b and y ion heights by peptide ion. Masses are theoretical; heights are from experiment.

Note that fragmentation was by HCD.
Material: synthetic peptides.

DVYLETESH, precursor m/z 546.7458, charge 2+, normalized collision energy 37
156.0768 [100] <y1> | 215.1026 [50] <b2> | 243.1088 [77] <y2> | 358.1665 [1] <y6^2> | 372.1514 [16] <y3> | 378.1660 [14] <b3> | 473.1991 [35] <y4> | 489.2324 [2] <y8^2>
491.2500 [1] <b4> | 602.2416 [38] <y5> | 715.3257 [26] <y6> | 878.3890 [14] <y7>

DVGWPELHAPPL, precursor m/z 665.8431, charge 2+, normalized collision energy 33
132.1019 [6] <y1> | 215.1026 [37] <b2> | 229.1547 [35] <y2> | 272.1241 [42] <b3> | 326.2074 [100] <y3> | 397.2445 [8] <y4> | 437.2451 [30] <y8^2> | 458.2034 [15] <b4>
530.2847 [10] <y9^2> | 534.3035 [9] <y5> | 647.3875 [7] <y6> | 776.4301 [2] <y7> | 873.4828 [67] <y8> | 934.4418 [2] <b8> | 1005.4789 [3] <b9> | 1059.5621 [2] <y9>
1116.5836 [6] <y10>

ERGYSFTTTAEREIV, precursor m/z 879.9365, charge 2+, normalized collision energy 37
118.0863 [13] <y1> | 231.1703 [17] <y2> | 286.1510 [48] <b2> | 506.2358 [22] <b4> | 516.3140 [39] <y4> | 700.3337 [50] <b12^2> | 740.3362 [22] <b6> | 764.8550 [45] <b13^2>
815.4152 [100] <y14^2> | 817.4414 [30] <y7> | 821.3970 [38] <b14^2> | 918.4891 [34] <y8> | 1019.5367 [42] <y9> | 1114.5164 [29] <b10> | 1166.6052 [43] <y10> | 1243.5590 [34] <b11>
1253.6372 [43] <y11> | 1473.7220 [48] <y13>

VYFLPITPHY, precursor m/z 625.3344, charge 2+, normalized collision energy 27
182.0812 [1] <y1> | 263.1390 [48] <b2> | 319.1401 [6] <y2> | 364.1923 [15] <y6^2> | 410.2074 [52] <b3> | 416.1928 [32] <y3> | 420.7343 [3] <y7^2> | 494.2686 [1] <y8^2>
517.2405 [7] <y4> | 523.2915 [5] <b4> | 575.8002 [1] <y9^2> | 630.3246 [2] <y5> | 727.3774 [100] <y6> | 840.4614 [18] <y7> | 987.5298 [31] <y8> | 1150.5931 [2] <y9>